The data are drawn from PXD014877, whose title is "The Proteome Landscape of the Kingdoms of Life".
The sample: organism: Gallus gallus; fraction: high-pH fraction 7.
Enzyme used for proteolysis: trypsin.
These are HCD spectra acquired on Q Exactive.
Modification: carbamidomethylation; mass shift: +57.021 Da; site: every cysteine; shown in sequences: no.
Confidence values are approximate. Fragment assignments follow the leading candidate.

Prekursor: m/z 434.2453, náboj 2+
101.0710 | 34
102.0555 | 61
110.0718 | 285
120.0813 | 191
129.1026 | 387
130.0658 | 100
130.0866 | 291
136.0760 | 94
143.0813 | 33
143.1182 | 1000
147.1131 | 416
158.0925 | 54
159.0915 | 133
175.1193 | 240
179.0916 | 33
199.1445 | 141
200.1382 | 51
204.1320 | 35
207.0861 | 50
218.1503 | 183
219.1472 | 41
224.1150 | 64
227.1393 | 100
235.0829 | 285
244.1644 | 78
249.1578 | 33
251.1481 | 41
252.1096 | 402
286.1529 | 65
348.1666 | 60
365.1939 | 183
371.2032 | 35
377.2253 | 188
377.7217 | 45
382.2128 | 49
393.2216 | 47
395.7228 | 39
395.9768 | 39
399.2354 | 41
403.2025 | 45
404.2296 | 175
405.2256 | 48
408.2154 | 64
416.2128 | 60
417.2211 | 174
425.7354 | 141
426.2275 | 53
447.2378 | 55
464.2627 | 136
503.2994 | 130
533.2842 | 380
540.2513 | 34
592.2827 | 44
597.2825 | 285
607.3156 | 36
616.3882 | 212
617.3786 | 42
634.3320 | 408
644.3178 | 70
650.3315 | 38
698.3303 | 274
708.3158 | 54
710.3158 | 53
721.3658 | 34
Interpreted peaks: y1 at 147.1131, y2 at 218.1503, y3 at 404.2296, y4 at 503.2994, y5 at 616.3882, y6 2+ at 377.2253, b2 at 252.1096, b3 at 365.1939, b4 at 464.2627, y1-H2O at 129.1026, y1-NH3 at 130.0866, y2-H2O at 200.1382, b2-NH3 at 235.0829, b3-NH3 at 348.1666, b4-NH3 at 447.2378, a2 at 224.1150, precursor-NH3 2+ at 425.7354, imm. H at 110.0718, imm. W at 159.0915
Peptide call: NHLVWAK
Estimated confidence: very high
Precursor error: -0.3 ppm
Matched intensity: 43%
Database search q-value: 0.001
Neutral mass: 866.476 Da